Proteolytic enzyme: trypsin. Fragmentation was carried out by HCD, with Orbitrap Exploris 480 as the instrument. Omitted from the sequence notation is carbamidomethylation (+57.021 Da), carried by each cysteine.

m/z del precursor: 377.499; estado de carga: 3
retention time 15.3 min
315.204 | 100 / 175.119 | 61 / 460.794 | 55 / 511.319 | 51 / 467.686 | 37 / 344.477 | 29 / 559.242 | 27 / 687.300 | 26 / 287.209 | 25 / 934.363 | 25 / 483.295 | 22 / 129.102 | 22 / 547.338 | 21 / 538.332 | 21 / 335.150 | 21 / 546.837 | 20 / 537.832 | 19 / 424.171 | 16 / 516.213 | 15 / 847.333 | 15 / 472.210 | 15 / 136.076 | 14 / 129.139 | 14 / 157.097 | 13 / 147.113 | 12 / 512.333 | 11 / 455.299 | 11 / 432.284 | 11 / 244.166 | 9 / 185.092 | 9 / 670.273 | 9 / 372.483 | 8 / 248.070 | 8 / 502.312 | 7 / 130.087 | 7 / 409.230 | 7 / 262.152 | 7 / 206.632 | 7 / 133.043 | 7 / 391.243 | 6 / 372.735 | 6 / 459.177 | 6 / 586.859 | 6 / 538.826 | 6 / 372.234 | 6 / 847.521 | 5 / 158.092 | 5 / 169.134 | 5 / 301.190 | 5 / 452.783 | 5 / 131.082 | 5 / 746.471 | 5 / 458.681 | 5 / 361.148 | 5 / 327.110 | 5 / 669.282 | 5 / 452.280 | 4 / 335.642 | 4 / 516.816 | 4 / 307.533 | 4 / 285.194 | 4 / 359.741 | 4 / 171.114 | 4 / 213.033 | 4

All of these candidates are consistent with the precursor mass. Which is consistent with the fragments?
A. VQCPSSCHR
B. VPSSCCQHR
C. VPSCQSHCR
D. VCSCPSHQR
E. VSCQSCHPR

Candidate C.

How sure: very high, 99%
Fragment ions: 175.119 = y1; 467.686 = y7^2+; 344.477 = y8^3+; 559.242 = y4; 687.300 = y5; 934.363 = y7; 335.150 = y2; 424.171 = y6^2+; 516.213 = y8^2+; 847.333 = y6; 472.210 = y3; 670.273 = y5-NH3; 133.043 = imm. C(cam); 459.177 = y7-NH3^2+; 158.092 = y1-NH3; 169.134 = a2; 458.681 = y7-H2O^2+; 335.642 = y5-NH3^2+